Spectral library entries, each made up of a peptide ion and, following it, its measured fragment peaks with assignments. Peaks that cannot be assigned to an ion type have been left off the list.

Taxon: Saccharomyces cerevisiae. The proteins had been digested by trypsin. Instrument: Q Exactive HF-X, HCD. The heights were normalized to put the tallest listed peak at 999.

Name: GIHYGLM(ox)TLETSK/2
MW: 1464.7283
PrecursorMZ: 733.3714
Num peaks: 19
110.072 761 H immonium
129.102 165 y1-H2O
136.075 116 Y immonium
147.113 141 y1
234.145 354 y2
273.136 117 internal-HY-CO
290.161 367 b3-H2O
301.129 176 internal-HY
308.172 999 b3
335.191 204 y3
471.234 262 b4
616.317 319 y11-CH4SO^2+
641.333 156 b6
648.316 667 y11^2+
701.377 352 precursor-CH4SO^2+
825.403 131 y7
995.507 303 y9
1094.578 254 y10-CH4SO
1158.566 193 y10
Reliability: very high

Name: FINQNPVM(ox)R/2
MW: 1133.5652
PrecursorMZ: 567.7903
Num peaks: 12
86.097 954 L/I immonium
87.056 95 N immonium
120.081 828 F immonium
175.119 210 y1
233.165 999 a2
261.160 216 b2
322.156 170 y2
518.275 230 y4
632.319 262 y5
760.381 195 y6
810.418 327 y7-CH4SO
874.416 420 y7
Reliability: very high

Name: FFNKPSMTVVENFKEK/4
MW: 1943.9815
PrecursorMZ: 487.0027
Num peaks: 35
147.113 157 y1
157.097 77 internal-PS-CO
173.129 386 internal-TV-CO
185.092 80 internal-PS
201.124 260 internal-TV
229.119 114 internal-VE
234.122 71 internal-FN-CO
243.146 142 internal-NK
258.145 176 y2-H2O
262.119 98 internal-FN
267.149 999 a2
276.158 128 y2
295.143 151 b2
298.121 67 internal-PSM-H2O
316.134 76 internal-PSM
343.162 92 internal-VEN
388.703 177 y6-H2O^2+
390.211 93 internal-FNK
404.252 207 y3
417.179 109 internal-PSMT
447.239 309 y7^2+
496.773 79 y8^2+
516.250 106 internal-PSMTV
519.256 121 internal-ENFK
551.319 198 y4
665.361 380 y5
695.853 113 y12-H2O^2+
704.860 327 y12^2+
776.395 188 y6-H2O
794.404 880 y6
893.471 814 y7
935.443 67 b8-H2O
953.452 112 b8
992.539 199 y8
1093.590 98 y9
Reliability: very high